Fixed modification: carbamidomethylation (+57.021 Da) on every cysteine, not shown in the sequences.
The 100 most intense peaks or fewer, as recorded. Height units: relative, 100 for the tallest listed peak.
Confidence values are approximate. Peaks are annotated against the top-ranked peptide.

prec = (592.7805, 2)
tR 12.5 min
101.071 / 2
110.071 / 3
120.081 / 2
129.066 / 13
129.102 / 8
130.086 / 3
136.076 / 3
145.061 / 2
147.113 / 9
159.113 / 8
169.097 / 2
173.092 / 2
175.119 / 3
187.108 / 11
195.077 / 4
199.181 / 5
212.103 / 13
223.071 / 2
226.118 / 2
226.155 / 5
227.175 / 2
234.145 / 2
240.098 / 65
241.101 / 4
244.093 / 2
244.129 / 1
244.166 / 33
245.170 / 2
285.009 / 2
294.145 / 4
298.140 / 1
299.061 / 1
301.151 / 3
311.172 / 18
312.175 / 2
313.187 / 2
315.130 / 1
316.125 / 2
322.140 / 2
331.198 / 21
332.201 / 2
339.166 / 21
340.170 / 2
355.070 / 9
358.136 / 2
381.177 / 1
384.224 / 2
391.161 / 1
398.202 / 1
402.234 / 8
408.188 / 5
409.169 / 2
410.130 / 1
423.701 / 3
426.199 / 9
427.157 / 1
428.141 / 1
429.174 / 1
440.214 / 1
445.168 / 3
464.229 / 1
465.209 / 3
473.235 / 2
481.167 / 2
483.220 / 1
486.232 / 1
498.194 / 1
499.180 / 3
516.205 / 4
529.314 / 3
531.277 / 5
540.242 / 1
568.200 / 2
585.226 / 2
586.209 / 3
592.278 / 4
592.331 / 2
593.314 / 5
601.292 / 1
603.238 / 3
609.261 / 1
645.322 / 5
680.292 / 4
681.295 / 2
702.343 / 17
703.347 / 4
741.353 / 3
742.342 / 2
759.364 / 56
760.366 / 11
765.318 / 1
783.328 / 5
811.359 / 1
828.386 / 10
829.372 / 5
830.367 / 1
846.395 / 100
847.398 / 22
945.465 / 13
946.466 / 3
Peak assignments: [(147.113, "y1 +K"), (244.166, "y2 +P"), (331.198, "y3 +S"), (402.234, "y4 +A"), (531.277, "y5 +E"), (645.322, "y6 +N"), (702.343, "y7 +G"), (759.364, "y8 +G"), (846.395, "y9 +S"), (423.701, "y9++"), (945.465, "y10 +V"), (473.235, "y10++"), (240.098, "b2 +(pyro)-QQ"), (339.166, "b3 +V"), (426.199, "b4 +S"), (483.220, "b5 +G"), (540.242, "b6 +G"), (783.328, "b8 +NE"), (129.102, "y1-H2O"), (130.086, "y1-NH3"), (226.155, "y2-H2O"), (313.187, "y3-H2O"), (384.224, "y4-H2O"), (741.353, "y8-H2O"), (742.342, "y8-NH3"), (828.386, "y9-H2O"), (829.372, "y9-NH3"), (464.229, "y10-H2O++"), (223.071, "b2-NH3"), (322.140, "b3-NH3"), (408.188, "b4-H2O"), (409.169, "b4-NH3"), (465.209, "b5-H2O"), (765.318, "b8-H2O"), (212.103, "a2"), (311.172, "a3"), (398.202, "a4"), (145.061, "internal-SG"), (159.113, "internal-VS-CO"), (169.097, "internal-VS-H2O"), (187.108, "internal-VS"), (226.118, "internal-VSG-H2O"), (244.093, "internal-NE"), (244.129, "internal-VSG"), (301.151, "internal-VSGG"), (315.130, "internal-NEA"), (316.125, "internal-SGGN"), (358.136, "internal-GGNE"), (101.071, "imm(Q)"), (241.101, "b2 isotope"), (245.170, "y2 isotope"), (312.175, "a3 isotope"), (332.201, "y3 isotope"), (340.170, "b3 isotope"), (703.347, "y7 isotope"), (760.366, "y8 isotope"), (847.398, "y9 isotope"), (946.466, "y10 isotope")]
Leading candidate: (pyro)-QQVSGGNEASPK
Match probability: 99%
Close rivals: none close
Modified residues: cyclisation to pyroglutamate on the N-terminus
Precursor error: -0.4 ppm
Matched intensity: 83%
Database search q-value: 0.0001

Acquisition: Cleavage enzyme: trypsin. Data were collected with HCD fragmentation on Orbitrap Exploris 480.